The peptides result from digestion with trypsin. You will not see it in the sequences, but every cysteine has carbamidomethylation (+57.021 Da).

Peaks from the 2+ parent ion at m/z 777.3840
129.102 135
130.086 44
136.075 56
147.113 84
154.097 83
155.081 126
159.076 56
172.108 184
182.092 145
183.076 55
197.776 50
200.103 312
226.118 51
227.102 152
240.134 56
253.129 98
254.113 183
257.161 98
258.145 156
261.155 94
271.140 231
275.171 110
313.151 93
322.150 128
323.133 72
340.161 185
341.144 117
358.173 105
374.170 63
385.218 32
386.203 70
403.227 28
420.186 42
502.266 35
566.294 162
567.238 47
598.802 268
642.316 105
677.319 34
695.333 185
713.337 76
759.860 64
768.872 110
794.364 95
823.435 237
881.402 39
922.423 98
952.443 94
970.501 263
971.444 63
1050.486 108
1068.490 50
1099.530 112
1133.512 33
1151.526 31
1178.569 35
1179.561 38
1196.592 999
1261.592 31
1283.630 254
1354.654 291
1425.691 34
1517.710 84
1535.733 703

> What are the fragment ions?
147.113 [y1] | 275.171 [y2] | 403.227 [y3] | 566.294 [y4] | 695.333 [y5] | 823.435 [y6] | 970.501 [y7] | 1099.530 [y8] | 1196.592 [y9] | 598.802 [y9 2+] | 1283.630 [y10] | 642.316 [y10 2+] | 1354.654 [y11] | 1425.691 [y12] | 200.103 [b2] | 271.140 [b3] | 358.173 [b4] | 1151.526 [b10] | 129.102 [y1-H2O] | 130.086 [y1-NH3] | 257.161 [y2-H2O] | 258.145 [y2-NH3] | 385.218 [y3-H2O] | 386.203 [y3-NH3] | 677.319 [y5-H2O] | 1178.569 [y9-H2O] | 1179.561 [y9-NH3] | 182.092 [b2-H2O] | 183.076 [b2-NH3] | 253.129 [b3-H2O] | 254.113 [b3-NH3] | 340.161 [b4-H2O] | 341.144 [b4-NH3] | 567.238 [b6-NH3] | 713.337 [b7-H2O] | 971.444 [b9-NH3] | 1133.512 [b10-H2O] | 1261.592 [b11-H2O] | 172.108 [a2] | 768.872 [prec-NH3 2+] | 159.076 [internal-AS] | 227.102 [internal-PE] | 374.170 [internal-PEF] | 420.186 [internal-YQQ] | 502.266 [internal-PEFK] | 136.075 [immonium Y]

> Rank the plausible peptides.
1. QAASPEFKEYQQK, very strong